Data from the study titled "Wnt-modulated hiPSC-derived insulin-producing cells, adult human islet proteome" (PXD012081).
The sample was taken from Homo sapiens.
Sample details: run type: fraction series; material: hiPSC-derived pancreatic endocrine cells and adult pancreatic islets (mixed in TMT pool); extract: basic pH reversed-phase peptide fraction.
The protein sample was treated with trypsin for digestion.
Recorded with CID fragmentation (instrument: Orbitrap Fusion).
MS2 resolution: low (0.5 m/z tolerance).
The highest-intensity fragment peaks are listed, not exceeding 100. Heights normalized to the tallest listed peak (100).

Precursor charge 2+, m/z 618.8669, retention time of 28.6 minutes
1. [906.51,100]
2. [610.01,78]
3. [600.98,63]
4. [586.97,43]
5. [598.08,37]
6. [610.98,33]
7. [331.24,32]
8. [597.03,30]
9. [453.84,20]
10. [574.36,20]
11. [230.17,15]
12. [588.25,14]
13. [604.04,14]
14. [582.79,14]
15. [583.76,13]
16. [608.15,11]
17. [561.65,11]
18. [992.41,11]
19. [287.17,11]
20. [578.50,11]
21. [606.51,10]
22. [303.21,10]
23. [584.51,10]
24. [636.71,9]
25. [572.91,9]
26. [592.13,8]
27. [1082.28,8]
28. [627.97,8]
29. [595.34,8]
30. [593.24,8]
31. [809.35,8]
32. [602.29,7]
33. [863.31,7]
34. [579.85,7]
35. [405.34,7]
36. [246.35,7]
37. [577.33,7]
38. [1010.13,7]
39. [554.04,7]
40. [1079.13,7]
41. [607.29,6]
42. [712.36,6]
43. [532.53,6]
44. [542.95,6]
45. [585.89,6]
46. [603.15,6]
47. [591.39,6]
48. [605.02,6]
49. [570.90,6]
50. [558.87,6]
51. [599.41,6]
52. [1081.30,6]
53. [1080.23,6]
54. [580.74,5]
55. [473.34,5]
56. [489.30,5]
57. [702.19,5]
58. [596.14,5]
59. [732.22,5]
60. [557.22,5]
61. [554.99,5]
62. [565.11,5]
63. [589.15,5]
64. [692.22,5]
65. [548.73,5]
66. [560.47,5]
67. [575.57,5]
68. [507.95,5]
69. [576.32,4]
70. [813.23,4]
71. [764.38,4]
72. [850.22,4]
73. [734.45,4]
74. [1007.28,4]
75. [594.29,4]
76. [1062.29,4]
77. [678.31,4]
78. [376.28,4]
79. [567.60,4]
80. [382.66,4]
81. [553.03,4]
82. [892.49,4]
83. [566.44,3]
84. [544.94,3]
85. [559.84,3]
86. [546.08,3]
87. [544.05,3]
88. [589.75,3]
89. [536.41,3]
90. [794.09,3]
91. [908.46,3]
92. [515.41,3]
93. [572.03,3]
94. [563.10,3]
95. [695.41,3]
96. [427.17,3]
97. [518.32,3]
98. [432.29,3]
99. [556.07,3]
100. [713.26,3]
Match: (tmt)-TPPPAAVAQR (99%)
Chemical formula: C52[13C]4H94N15[15N]O15 | Monoisotopic mass: 1235.7189 Da | Matched intensity: 26% | Backbone bonds with an ion: 3 of 9 | Protein's organism: Homo sapiens | Residues whose order the peaks leave open: P4-A6, V7-R10
Peaks accounted for: y9 (906.51) | p-H2O 2+ (610.01) | b1 (331.24) | y9 2+ (453.84) | y2 or a1 (303.21) | y7 (712.36) | y4 (473.34) | b6 (764.38) | y7-NH3 (695.41) | y7 iso1 (713.26)